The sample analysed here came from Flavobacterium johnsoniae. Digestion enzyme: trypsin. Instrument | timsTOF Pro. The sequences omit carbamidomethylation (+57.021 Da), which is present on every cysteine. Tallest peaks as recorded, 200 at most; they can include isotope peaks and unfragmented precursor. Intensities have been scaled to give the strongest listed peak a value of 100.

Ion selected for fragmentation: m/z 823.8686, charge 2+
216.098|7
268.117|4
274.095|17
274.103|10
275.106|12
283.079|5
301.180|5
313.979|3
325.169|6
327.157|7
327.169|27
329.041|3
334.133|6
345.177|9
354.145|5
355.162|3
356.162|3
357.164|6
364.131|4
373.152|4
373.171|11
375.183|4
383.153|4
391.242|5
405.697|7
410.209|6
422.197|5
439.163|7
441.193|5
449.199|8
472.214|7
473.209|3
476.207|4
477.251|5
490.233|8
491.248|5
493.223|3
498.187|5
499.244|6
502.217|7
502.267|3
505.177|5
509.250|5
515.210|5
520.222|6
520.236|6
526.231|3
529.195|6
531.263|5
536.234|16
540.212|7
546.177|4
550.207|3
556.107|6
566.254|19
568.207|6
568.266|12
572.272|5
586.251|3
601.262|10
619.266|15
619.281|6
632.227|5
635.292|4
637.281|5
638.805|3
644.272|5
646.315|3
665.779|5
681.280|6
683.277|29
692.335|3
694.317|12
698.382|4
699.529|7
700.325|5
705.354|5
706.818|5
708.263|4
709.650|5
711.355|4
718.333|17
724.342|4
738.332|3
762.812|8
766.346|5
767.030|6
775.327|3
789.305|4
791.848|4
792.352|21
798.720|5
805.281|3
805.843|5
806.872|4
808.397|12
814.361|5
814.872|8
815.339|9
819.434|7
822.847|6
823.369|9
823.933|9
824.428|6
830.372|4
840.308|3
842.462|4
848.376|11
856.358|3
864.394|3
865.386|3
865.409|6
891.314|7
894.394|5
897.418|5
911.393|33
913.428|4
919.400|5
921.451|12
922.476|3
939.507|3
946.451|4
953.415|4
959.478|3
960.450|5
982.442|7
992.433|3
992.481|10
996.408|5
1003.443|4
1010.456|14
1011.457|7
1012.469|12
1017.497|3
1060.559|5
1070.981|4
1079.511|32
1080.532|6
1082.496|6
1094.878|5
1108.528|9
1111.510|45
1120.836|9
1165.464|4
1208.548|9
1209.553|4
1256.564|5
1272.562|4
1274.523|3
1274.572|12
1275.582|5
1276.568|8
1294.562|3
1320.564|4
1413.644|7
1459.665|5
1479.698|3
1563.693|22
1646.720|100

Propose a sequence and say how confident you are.
1. ESGVYTVEVDFGGCK	near certain

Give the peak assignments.
| m/z | ion |
|---|---|
| 274.103 | b_3 |
| 345.177 | a_4 |
| 355.162 | b_4-H2O |
| 373.171 | b_4 |
| 536.234 | b_5 |
| 619.266 | b_6-H2O |
| 637.281 | b_6 |
| 683.277 | y_6 |
| 718.333 | b_7-H2O |
| 814.872 | precursor-H2O++ |
| 865.386 | b_8 |
| 911.393 | y_8 |
| 946.451 | b_9-H2O |
| 1010.456 | y_9 |
| 1011.457 | y_9 isotope |
| 1111.510 | y_10 |
| 1208.548 | b_11-H2O |
| 1209.553 | b_11-H2O isotope |
| 1256.564 | y_11-H2O |
| 1274.572 | y_11 |
| 1275.582 | y_11 isotope |
| 1413.644 | y_13-NH3 |